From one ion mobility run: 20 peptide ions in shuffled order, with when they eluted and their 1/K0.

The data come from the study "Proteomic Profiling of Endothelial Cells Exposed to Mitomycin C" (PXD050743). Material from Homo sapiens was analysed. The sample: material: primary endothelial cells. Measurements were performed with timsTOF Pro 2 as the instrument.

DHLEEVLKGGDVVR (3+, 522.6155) RT 25.4 min; 1/K0 = 0.827
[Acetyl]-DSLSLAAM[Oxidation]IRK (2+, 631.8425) RT 44.3 min; 1/K0 = 0.938
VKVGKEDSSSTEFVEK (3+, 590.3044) RT 11.2 min; 1/K0 = 0.812
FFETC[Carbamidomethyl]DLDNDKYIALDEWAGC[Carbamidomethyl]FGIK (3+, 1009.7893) RT 59.9 min; 1/K0 = 1.157
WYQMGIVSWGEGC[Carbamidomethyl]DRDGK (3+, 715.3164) RT 42.6 min; 1/K0 = 0.876
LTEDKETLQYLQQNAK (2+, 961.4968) RT 23.2 min; 1/K0 = 1.144
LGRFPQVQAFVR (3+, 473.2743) RT 35.7 min; 1/K0 = 0.783
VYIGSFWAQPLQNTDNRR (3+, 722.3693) RT 45.0 min; 1/K0 = 0.884
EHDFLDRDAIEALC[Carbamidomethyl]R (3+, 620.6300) RT 35.8 min; 1/K0 = 0.860
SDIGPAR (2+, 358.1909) RT 14.5 min; 1/K0 = 0.705
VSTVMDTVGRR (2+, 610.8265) RT 13.6 min; 1/K0 = 0.924
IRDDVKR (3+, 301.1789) RT 5.2 min; 1/K0 = 0.657
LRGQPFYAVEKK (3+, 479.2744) RT 13.6 min; 1/K0 = 0.809
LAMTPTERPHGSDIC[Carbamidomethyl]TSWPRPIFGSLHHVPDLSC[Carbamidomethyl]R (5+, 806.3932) RT 42.1 min; 1/K0 = 1.051
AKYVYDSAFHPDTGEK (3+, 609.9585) RT 16.8 min; 1/K0 = 0.873
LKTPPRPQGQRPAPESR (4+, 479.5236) RT 7.6 min; 1/K0 = 0.831
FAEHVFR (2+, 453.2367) RT 14.6 min; 1/K0 = 0.806
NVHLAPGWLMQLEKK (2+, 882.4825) RT 41.3 min; 1/K0 = 1.177
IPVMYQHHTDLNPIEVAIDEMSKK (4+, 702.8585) RT 53.5 min; 1/K0 = 0.955
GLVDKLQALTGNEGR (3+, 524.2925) RT 37.6 min; 1/K0 = 0.831